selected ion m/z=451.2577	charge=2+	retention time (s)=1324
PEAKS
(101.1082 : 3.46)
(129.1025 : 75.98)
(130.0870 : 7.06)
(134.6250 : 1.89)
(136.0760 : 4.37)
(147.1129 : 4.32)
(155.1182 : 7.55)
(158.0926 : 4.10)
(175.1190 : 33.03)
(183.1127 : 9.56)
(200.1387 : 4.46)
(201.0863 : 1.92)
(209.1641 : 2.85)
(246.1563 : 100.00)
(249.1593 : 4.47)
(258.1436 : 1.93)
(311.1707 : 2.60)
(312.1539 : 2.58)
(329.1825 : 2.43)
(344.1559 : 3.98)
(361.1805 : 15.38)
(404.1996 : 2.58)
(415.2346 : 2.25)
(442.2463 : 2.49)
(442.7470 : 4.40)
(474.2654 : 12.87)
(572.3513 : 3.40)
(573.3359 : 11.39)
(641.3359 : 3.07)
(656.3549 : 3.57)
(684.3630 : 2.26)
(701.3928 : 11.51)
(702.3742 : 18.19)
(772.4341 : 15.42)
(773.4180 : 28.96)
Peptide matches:
#1 KAEVIN[Deamidated]AR (confidence 99%)
Molecular formula: C38H68N12O13 | Precursor error: -2.3 ppm | Intensity explained: 64% | Bonds covered: 7 of 7 | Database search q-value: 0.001 | Measured neutral mass: 900.501 Da | Order not shown by the fragments: none
Fragment annotation: y1 (175.1190), y2 (246.1563), y3 (361.1805), y4 (474.2654), y5 (573.3359), y6 (702.3742), y7 (773.4180), b2 (200.1387), b3 (329.1825), b6 (656.3549), y1-NH3 (158.0926), y3-NH3 (344.1559), y6-H2O (684.3630), b2-NH3 (183.1127), b3-H2O (311.1707), b3-NH3 (312.1539), a1 (101.1082), precursor-H2O(2+) (442.2463), precursor-NH3(2+) (442.7470), internal AE (201.0863)

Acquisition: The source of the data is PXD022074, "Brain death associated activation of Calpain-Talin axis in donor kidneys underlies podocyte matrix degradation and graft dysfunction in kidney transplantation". Sample origin: Homo sapiens. Proteins were digested with trypsin. Mass spectrometer: Q Exactive HF.